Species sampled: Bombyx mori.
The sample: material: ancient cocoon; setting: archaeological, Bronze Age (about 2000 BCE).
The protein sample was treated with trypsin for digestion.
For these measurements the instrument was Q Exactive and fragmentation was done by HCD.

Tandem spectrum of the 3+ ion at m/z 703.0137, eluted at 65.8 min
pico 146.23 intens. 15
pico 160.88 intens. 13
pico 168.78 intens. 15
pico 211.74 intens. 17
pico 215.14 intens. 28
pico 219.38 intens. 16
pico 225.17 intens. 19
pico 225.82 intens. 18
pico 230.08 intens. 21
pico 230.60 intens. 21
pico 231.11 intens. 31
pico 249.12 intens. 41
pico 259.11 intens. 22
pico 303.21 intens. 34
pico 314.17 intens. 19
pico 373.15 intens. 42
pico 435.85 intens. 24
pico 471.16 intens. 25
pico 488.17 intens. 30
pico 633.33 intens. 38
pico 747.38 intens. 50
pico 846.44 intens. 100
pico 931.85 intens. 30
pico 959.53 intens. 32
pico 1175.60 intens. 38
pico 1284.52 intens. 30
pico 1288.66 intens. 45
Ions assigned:
215.14 TI internal
230.08 ND internal
249.12 a2
259.11 b2-H2O
303.21 y2
314.17 ALE internal
373.15 b3-H2O
488.17 b4-H2O
633.33 y6
747.38 y7
846.44 y8
959.53 y9
1175.60 y11
1288.66 y12
Best hit: EFNDALELDTIVNASGDRK
Certainty: probable, 90%
Modifications: none; Molecular formula: C89H143N25O34; Matched intensity: 66%; Backbone bonds with an ion: 7 of 18; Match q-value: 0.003; Residues the ladder does not order: E1-E7, D9-T10, A14-D17, R18-K19